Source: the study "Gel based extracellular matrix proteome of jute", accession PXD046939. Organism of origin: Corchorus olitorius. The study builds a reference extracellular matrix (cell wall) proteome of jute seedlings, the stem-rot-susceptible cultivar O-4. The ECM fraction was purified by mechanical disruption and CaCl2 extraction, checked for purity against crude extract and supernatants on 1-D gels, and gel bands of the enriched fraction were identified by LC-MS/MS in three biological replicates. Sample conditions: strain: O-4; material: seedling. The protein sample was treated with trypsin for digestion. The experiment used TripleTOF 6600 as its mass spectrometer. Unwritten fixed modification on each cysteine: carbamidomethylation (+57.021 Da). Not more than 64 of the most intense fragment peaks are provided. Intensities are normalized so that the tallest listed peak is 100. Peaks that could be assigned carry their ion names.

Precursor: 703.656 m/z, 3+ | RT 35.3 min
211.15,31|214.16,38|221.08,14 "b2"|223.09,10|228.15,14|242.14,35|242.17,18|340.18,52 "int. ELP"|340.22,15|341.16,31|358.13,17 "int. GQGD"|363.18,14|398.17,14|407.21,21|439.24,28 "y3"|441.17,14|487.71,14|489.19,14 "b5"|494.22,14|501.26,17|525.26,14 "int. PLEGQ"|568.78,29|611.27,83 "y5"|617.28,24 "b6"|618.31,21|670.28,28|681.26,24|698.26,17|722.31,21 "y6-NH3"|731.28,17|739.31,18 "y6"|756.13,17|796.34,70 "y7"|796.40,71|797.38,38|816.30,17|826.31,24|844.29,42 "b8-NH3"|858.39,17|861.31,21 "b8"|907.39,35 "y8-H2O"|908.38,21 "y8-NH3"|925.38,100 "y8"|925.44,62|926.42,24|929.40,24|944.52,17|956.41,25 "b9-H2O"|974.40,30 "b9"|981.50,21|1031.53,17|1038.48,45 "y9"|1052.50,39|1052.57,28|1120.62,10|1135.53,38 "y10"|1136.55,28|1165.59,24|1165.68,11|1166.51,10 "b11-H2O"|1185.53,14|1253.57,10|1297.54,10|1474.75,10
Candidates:
1) YGNGPQDELPLEGQGDYTR	almost certain
Mods: none | Elemental formula: C90H133N25O34 | Theoretical neutral mass: 2107.9447 Da | Matched intensity: 43% | Cleavages seen: 11 of 18 | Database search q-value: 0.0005 | Protein match: Nucleoside phosphorylase domain-containing protein (COLO4_18669, A0A1R3J8A9) | Residues: 5-23 | Precursor neutral mass: 2107.946 Da | Order taken from the database: Y1-G2, N3-P5, D7-E8, G15-D16, Y17-R19